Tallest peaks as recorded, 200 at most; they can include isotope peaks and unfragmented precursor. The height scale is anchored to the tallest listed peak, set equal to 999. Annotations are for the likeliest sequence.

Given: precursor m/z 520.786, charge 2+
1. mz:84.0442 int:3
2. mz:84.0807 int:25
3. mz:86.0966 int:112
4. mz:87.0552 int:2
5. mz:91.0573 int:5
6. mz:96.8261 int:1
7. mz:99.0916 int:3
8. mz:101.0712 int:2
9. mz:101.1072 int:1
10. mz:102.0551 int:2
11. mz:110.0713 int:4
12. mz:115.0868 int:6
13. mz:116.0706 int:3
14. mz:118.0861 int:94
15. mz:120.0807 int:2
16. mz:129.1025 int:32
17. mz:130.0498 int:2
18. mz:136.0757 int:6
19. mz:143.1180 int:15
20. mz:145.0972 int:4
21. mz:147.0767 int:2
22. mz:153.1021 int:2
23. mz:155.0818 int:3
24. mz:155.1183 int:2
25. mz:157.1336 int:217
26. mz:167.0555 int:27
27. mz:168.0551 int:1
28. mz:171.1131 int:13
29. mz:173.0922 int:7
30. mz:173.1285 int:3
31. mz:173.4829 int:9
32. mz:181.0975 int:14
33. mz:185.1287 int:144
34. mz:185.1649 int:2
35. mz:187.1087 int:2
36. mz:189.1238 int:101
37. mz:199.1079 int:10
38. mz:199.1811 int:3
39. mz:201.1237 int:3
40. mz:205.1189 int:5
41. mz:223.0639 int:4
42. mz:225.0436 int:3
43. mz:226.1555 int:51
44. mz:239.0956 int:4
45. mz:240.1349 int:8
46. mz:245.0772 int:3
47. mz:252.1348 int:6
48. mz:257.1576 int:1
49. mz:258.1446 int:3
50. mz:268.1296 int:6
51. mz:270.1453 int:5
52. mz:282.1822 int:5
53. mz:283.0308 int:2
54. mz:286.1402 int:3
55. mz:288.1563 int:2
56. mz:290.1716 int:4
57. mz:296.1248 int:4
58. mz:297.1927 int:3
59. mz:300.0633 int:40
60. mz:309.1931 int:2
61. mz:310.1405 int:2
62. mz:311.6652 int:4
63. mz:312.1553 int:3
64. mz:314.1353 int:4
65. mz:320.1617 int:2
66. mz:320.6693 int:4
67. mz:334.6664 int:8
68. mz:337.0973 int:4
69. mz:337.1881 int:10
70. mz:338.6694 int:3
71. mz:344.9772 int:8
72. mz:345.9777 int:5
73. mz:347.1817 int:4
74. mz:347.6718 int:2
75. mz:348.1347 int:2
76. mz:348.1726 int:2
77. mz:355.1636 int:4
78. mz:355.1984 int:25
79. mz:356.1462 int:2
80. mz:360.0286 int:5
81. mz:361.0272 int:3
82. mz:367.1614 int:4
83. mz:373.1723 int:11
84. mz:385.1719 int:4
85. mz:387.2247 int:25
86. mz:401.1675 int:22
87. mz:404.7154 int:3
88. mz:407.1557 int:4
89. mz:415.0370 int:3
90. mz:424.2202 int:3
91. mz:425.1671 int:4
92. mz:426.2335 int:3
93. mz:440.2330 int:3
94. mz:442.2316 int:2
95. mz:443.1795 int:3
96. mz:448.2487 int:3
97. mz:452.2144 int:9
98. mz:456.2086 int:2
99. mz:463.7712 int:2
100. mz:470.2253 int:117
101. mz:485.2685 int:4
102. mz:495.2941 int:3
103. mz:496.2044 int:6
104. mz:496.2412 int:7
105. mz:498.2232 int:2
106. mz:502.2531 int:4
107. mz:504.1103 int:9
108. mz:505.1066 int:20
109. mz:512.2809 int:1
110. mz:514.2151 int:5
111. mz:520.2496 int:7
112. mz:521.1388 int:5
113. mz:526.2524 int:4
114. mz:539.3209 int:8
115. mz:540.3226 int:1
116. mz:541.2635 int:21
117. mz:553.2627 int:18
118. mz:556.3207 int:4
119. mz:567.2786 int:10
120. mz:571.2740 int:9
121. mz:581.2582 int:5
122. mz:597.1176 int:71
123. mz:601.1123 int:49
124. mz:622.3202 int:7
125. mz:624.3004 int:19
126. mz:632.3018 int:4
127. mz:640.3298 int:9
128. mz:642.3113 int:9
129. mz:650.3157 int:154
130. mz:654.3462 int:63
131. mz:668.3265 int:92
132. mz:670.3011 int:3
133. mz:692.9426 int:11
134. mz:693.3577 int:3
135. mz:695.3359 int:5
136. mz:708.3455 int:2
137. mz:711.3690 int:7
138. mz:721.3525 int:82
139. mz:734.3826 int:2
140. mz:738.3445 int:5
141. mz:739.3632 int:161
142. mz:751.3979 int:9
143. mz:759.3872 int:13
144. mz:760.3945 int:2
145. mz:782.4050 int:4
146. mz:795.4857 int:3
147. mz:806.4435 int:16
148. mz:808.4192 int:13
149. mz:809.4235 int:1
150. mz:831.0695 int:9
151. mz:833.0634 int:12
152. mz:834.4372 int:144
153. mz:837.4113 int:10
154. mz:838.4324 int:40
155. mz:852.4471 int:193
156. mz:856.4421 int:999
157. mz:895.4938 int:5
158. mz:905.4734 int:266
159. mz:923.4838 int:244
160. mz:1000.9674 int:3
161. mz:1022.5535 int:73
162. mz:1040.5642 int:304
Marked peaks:
- 118.0861: y1 +V
- 189.1238: y2 +A
- 290.1716: y3 +T
- 387.2247: y4 +P
- 502.2531: y5 +D
- 759.3872: y7 +KE
- 856.4421: y8 +P
- 485.2685: y9++ +L
- 185.1287: b2 +AL
- 282.1822: b3 +P
- 539.3209: b5 +KE
- 654.3462: b6 +D
- 751.3979: b7 +P
- 852.4471: b8 +T
- 923.4838: b9 +A
- 171.1131: y2-H2O
- 838.4324: y8-H2O
- 834.4372: b8-H2O
- 905.4734: b9-H2O
- 157.1336: a2
- 895.4938: a9
- 1040.5642: p
- 145.0972: internal-TA-CO
- 155.0818: internal-TA-H2O
- 173.0922: internal-TA
- 181.0975: internal-PT-H2O
- 199.1079: internal-PT
- 226.1555: internal-PK
- 240.1349: internal-KE-H2O
- 245.0772: internal-ED
- 252.1348: internal-PTA-H2O
- 258.1446: internal-KE
- 270.1453: internal-PTA
- 296.1248: internal-DPT-H2O
- 314.1353: internal-DPT
- 337.1881: internal-PKE-H2O
- 355.1636: internal-KED-H2O
- 355.1984: internal-PKE
- 373.1723: internal-KED
- 385.1719: internal-DPTA
- 443.1795: internal-EDPT
- 470.2253: internal-PKED
- 567.2786: internal-PKEDP
- 668.3265: internal-PKEDPT
- 84.0442: E-H2O immonium
- 84.0807: K-NH3 immonium
- 86.0966: L/I immonium
- 101.1072: K immonium
- 102.0551: E immonium
- 540.3226: b5 isotope
- 760.3945: y7 isotope
Candidates:
- ALPKEDPTAV, secure
Mods: none; Calculated mass: 1039.5550 Da; Bond coverage: 8 of 9; From protein: Coatomer subunit gamma-1 (COPG1, Q9Y678); Order not shown by the fragments: K4-E5

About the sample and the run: The specimen is from Homo sapiens. Sample conditions: run type: fraction series; strain: SK-N-MC expressing HLA-A*02:01; material: cells; health: Ewing sarcoma; treatment: untreated; extract: HLA class I peptides (bb7.2 immunoprecipitation); fraction: 3. The samples were not digested with a protease. The instrument used was Orbitrap Fusion.